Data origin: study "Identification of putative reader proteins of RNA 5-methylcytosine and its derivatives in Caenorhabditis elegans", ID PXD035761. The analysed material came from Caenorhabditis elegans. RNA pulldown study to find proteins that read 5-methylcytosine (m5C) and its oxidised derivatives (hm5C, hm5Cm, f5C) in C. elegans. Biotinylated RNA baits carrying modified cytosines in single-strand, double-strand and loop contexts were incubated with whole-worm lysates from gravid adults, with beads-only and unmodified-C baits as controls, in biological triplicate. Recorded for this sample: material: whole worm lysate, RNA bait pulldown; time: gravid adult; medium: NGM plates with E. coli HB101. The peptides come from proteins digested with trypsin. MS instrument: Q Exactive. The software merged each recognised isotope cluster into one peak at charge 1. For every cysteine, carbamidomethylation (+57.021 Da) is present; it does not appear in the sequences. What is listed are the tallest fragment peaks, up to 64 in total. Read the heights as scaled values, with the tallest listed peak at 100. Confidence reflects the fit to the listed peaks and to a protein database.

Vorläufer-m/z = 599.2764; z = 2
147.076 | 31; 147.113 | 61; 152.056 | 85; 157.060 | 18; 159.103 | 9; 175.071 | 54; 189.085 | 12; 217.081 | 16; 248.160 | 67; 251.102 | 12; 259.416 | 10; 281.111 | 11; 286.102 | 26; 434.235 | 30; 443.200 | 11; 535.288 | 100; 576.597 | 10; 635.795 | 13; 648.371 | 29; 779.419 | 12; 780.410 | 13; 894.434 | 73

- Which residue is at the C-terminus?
  K (lysine).

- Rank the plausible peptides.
  SSEDMITWTK
Estimated confidence: confident, 99%
Alternative assignments: none close

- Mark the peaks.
  147.113  y_1
248.160  y_2
434.235  y_3
535.288  y_4
648.371  y_5
779.419  y_6
894.434  y_7
175.071  b_2
157.060  b_2-H2O
286.102  b_3-H2O
147.076  a_2
189.085  internal SE-CO
217.081  internal SE

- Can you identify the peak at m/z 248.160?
  What appears at m/z 248.160 is y_2, namely the last 2 residues (TK), charge 1+.